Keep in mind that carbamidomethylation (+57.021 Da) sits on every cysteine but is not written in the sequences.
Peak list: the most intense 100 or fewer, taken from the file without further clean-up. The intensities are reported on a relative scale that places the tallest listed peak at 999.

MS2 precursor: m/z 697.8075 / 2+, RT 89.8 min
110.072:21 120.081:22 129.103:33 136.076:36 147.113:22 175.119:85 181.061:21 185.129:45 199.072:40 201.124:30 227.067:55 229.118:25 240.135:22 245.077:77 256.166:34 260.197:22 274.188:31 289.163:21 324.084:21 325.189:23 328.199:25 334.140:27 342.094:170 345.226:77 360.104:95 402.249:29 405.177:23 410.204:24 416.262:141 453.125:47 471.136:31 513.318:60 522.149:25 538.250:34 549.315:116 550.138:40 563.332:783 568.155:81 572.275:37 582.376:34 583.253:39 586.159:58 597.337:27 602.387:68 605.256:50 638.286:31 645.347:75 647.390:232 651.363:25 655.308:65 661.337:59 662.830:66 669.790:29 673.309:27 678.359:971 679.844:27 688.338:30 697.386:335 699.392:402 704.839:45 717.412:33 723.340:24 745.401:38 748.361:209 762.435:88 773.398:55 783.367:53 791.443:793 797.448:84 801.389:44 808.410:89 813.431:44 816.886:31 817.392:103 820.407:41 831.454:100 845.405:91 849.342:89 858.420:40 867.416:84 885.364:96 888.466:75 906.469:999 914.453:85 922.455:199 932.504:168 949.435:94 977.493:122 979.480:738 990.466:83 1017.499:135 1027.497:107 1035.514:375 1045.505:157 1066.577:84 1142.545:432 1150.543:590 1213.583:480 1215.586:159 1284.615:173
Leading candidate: EDDEDLDFAAVR
Match confidence: very strong
Modifications: none | Chemical formula: C58H87N15O25 | Matched intensity: 45% | Cleavages seen: 10 of 11 | Protein: Putative eIF4-gamma/eIF5/eIF2b-epsilon carboxy-terminal domain protein (BN1205_100380, B9PJ24) | Position in protein: 201-212 | Precursor neutral mass: 1393.600 Da | Order not shown by the fragments: E1-D2
Peak identities: y8 at 906.469; y6 at 678.359; y7 at 791.443; y5 at 563.332; y10 at 1150.543; y9 at 1035.514; b3-H2O at 342.094; y4 at 416.262; y9-H2O at 1017.499; b3 at 360.104; y1 at 175.119; b2 at 245.077; y3 at 345.226; y8-H2O at 888.466; y6-NH3 at 661.337; b5-H2O at 586.159; b2-H2O at 227.067; y2 at 274.188; b4-H2O at 471.136; DL-CO internal at 201.124; DFA internal at 334.140; y3-NH3 at 328.199; DL internal at 229.118; DFAA internal at 405.177; Imm-F at 120.081

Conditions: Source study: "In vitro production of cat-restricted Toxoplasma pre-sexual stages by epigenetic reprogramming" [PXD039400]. Organisms in this study: Homo sapiens and Toxoplasma gondii RH. Conditions of this sample: strain: RH AP2XII-1 mAID / AP2XI-2 mAID; material: infected human foreskin fibroblast cells; genotype: AP2XII-1 and AP2XI-2 conditional double knockdown (auxin-inducible degron); treatment: indole-3-acetic acid (AP2 depletion); time: 48 h; medium: DMEM with 10% fetal bovine serum. Digestion: trypsin. What were the spectra measured on? Q Exactive HF.